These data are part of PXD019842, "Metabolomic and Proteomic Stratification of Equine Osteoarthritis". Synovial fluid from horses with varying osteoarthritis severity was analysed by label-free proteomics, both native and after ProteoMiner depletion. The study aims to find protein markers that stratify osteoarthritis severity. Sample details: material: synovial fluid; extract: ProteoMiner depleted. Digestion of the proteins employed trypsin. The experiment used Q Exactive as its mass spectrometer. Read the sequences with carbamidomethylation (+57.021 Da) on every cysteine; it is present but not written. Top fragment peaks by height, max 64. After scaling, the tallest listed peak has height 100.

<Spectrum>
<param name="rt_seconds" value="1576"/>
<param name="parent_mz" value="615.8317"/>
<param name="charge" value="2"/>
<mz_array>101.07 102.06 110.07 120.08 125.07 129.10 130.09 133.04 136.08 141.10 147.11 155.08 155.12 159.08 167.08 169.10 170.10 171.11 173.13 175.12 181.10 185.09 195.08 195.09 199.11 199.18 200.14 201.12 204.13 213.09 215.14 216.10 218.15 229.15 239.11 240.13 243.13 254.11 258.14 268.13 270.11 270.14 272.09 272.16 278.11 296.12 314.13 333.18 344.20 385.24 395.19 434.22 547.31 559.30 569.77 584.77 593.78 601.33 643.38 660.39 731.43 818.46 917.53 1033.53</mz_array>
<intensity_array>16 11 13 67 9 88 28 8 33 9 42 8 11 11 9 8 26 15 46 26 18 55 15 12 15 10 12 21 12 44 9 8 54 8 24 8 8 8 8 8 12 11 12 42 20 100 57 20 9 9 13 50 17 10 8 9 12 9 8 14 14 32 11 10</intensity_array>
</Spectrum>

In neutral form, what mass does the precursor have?
M = (m/z − 1.00728) × 2 = 1229.649 Da.

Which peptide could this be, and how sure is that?
DPTVSALITDAK (confidence 99%)

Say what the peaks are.
* 147.11 = y(1)
* 218.15 = y(2)
* 333.18 = y(3)
* 434.22 = y(4)
* 547.31 = y(5)
* 660.39 = y(6)
* 731.43 = y(7)
* 818.46 = y(8)
* 917.53 = y(9)
* 213.09 = b(2)
* 314.13 = b(3)
* 129.10 = y(1)-H2O
* 130.09 = y(1)-NH3
* 200.14 = y(2)-H2O
* 201.12 = y(2)-NH3
* 195.08 = b(2)-H2O
* 296.12 = b(3)-H2O
* 395.19 = b(4)-H2O
* 185.09 = a(2)
* 159.08 = SA internal
* 171.11 = PT-CO internal
* 181.10 = PT-H2O internal
* 199.11 = PT internal
* 215.14 = IT internal
* 240.13 = VSA-H2O internal
* 258.14 = VSA internal
* 272.16 = SAL internal
* 385.24 = SALI internal